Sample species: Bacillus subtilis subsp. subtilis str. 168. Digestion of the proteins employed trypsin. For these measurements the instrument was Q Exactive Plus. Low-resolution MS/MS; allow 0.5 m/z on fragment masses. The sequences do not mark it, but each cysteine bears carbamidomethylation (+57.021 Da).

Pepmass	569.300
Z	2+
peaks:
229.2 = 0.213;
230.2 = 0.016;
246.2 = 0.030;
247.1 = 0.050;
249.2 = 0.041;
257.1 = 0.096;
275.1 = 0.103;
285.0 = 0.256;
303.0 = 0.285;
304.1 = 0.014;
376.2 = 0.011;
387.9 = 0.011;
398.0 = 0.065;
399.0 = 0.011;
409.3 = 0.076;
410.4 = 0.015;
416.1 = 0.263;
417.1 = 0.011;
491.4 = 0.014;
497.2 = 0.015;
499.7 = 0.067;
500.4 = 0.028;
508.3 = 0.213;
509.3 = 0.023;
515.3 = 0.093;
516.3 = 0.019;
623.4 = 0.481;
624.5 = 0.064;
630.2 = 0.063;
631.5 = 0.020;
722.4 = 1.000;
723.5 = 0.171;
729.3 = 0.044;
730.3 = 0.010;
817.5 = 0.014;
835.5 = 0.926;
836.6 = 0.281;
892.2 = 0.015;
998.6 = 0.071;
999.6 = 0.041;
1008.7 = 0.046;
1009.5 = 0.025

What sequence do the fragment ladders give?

Precursor m/z = 569.300, charge = 2+, neutral mass = 1136.585 Da.

Stepping through the y ions from the C-terminus, beginning from water plus a proton (19.018):
y2 246.2: +227.2 = perhaps A + R, or K/Q + V, or L/I + N (order unknown)
y3 409.3: +163.1 = Y
y4 508.3: +99.0 = V
y5 623.4: +115.1 = D
y6 722.4: +99.0 = V
y7 835.5: +113.1 = L/I
y8 998.6: +163.1 = Y
From: last y ion; to: whole peptide (MH+); difference: 139.0 = a stretch that the mass alone does not identify

Series: b; read from: N-terminus; start: a proton (1.007):
b ion 303.0: +302.0 = a stretch that the mass alone does not identify
b ion 416.1: +113.1 = L/I
b ion 515.3: +99.2 = V
b ion 630.2: +114.9 = D
b ion 729.3: +99.1 = V
Remainder from the last b ion to MH+ minus water: 390.3 = a stretch that the mass alone does not identify

Reading, N- to C-terminus: [gap 139.0]YLVDVY[gap 227.2] (unresolved stretches are given as masses). L stands for leucine or isoleucine, which have the same mass.

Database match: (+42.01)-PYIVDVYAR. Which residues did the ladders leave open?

- (+42.01)-P: calculated 139.063, observed 139.0
- AR: calculated 227.138, observed 227.2
Its calculated mass is 1136.587 Da, and the precursor gives 1136.585.

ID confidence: 0.99
Peaks accounted for:
- 229.2: y2-NH3
- 246.2: y2
- 275.1: a2
- 285.0: b2-H2O
- 303.0: b2
- 409.3: y3
- 410.4: y3 M+1
- 416.1: b3
- 417.1: b3 M+1
- 499.7: y8 2+
- 508.3: y4
- 509.3: y4 M+1
- 515.3: b4
- 516.3: b4 M+1
- 623.4: y5
- 624.5: y5 M+1
- 630.2: b5
- 722.4: y6
- 723.5: y6 M+1
- 729.3: b6
- 730.3: b6 M+1
- 835.5: y7
- 836.6: y7 M+1
- 998.6: y8
- 999.6: y8 M+1